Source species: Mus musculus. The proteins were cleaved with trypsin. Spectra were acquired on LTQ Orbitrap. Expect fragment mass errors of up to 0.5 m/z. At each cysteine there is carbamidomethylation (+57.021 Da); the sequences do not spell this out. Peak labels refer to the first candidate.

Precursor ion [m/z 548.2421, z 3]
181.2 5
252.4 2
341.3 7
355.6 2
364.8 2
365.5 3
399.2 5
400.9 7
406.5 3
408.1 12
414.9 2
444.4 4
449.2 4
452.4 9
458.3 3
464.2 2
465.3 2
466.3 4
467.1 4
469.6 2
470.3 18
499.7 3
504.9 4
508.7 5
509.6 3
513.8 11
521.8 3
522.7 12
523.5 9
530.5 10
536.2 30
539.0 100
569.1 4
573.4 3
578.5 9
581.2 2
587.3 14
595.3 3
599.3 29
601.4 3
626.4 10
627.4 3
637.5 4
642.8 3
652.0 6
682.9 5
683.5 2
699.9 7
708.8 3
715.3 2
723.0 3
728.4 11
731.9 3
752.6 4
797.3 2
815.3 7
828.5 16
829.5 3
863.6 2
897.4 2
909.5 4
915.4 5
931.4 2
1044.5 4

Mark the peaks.
599.3 (y4), 470.3 (y3), 828.5 (b7), 587.3 (b10++), 522.7 (b9++), 408.1 (y6++), 728.4 (y5), 513.8 (b9-H2O++), 578.5 (b10-H2O++), 815.3 (y6), 341.3 (y2), 652.0 (b11++), 181.2 (y1), 915.4 (b8), 1044.5 (b9), 458.3 (b8++), 731.9 (b12++), 708.8 (y11++), 829.5 (b7 isotope), 797.3 (y6-H2O), 897.4 (b8-H2O), 414.9 (b7++)

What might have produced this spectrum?
IIHEDGYSEEECR(+6.02) [secure]

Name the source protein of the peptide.
Guanine nucleotide-binding protein G(i) subunit alpha-2 (Gnai2, P08752), residues 55 to 67.

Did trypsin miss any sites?
It has none.

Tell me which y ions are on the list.
y1, y2, y3, y4, y5, y6 and y11.

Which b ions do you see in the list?
b7, b8, b9, b10, b11 and b12.